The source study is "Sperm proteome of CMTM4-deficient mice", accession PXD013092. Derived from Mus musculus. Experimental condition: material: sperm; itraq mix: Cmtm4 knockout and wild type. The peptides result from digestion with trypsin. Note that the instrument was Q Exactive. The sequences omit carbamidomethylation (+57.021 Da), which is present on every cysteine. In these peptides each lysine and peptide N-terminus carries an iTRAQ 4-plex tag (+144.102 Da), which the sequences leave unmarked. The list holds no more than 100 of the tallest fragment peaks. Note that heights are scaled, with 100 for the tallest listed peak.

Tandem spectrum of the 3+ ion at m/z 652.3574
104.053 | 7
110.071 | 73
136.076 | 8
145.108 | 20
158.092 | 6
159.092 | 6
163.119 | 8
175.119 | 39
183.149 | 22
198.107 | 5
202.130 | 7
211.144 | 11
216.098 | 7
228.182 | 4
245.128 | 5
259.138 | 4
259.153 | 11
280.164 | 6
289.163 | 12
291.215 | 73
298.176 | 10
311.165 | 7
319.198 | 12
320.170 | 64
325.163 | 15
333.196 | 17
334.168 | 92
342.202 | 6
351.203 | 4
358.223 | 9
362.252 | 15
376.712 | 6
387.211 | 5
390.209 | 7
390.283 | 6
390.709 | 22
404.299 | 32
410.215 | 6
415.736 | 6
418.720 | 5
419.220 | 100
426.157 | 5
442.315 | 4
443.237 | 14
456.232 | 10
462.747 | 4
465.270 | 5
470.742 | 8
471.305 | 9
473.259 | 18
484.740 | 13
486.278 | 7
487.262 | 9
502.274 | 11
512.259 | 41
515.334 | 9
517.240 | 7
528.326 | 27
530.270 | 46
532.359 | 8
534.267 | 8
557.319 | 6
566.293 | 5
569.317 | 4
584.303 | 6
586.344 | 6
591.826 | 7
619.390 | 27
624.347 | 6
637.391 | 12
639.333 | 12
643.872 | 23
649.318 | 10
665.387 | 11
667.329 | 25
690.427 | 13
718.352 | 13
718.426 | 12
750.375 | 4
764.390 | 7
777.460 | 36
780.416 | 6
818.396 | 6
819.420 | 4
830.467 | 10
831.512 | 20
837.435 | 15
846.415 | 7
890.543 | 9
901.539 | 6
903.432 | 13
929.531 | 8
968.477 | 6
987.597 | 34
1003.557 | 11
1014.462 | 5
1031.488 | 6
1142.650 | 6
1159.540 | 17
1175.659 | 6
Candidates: {"GSPGSHLGMPLSASQIK": 0.99}
Formula: C79[13C]6H143N23[15N]2O25S
Intensity explained: 59%
Precursor neutral mass: 1954.050 Da
Order not fixed by the main ion series: P3-G4
Matched peaks: Imm-M (104.053) | Imm-H (110.071) | cleaved tag (145.108) | internal-PL-CO (183.149) | b1 (202.130) | internal-PL (211.144) | internal-SQ (216.098) | internal-PLS-H2O (280.164) | b2 (289.163) | y1 (291.215) | internal-PLS (298.176) | b6-H2O(2+) (325.163) | b6(2+) (334.168) | a3 (358.223) | b7(2+) (390.709) | y2 (404.299) | b8-H2O(2+) (410.215) | b8(2+) (419.220) | b4 (443.237) | b9(2+) (484.740) | a5 (502.274) | b5-H2O (512.259) | y3-NH3 (515.334) | b5 (530.270) | y3 (532.359) | internal-PLSASQ (584.303) | y4 (619.390) | a6 (639.333) | b6-H2O (649.318) | b6 (667.329) | y5 (690.427) | y6 (777.460) | b7 (780.416) | b8-H2O (819.420) | b8 (837.435) | y7 (890.543) | b9 (968.477) | y8 (987.597) | y10 (1175.659)